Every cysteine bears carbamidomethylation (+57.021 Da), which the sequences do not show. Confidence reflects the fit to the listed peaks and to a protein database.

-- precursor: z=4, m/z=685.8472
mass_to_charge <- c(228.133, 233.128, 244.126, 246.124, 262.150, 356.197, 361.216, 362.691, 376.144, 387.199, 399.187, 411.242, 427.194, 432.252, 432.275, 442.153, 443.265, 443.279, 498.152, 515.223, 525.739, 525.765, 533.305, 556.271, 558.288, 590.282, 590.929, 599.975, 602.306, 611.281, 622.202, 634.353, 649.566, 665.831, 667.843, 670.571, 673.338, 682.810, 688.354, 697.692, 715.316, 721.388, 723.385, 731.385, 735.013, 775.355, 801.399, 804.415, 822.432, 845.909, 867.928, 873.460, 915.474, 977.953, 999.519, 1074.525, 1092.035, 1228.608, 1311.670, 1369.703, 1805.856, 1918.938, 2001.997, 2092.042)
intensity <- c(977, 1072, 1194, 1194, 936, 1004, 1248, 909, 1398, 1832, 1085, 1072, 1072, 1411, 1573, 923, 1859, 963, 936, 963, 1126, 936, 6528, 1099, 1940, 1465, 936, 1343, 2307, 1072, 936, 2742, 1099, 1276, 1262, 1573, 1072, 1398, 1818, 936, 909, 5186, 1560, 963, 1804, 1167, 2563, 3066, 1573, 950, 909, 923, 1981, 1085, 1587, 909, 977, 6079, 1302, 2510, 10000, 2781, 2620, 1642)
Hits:
* KGDAVSGWLCLDKPYDLTSTTAVSR 99%
Precursor mass error: +2.2 ppm
Bond coverage: 12 of 24
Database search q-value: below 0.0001
Protein match: tRNA pseudouridine synthase B (truB, P58063)
Species: Caulobacter vibrioides
Precursor neutral mass: 2739.360 Da
Order not fixed by the main ion series: K1-S6, G7-W8, L9-C10, L11-Y15, S24-R25
Assigned peaks:
262.150 y_2
361.216 y_3
432.252 y_4
525.765 y_10²⁺
533.305 y_5
558.288 b_6
590.282 int(PYDLT)
634.353 y_6
721.388 y_7
801.399 b_8
804.415 y_8-H2O
822.432 y_8
845.909 b_15²⁺
1074.525 b_10
1092.035 y_19²⁺
1805.856 b_16
1918.938 b_17
2001.997 b_18-H2O

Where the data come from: The sample analysed here came from Caulobacter vibrioides NA1000. Experimental condition: strain: NA1000; material: whole cells. enzyme=trypsin. Recorded on timsTOF Pro.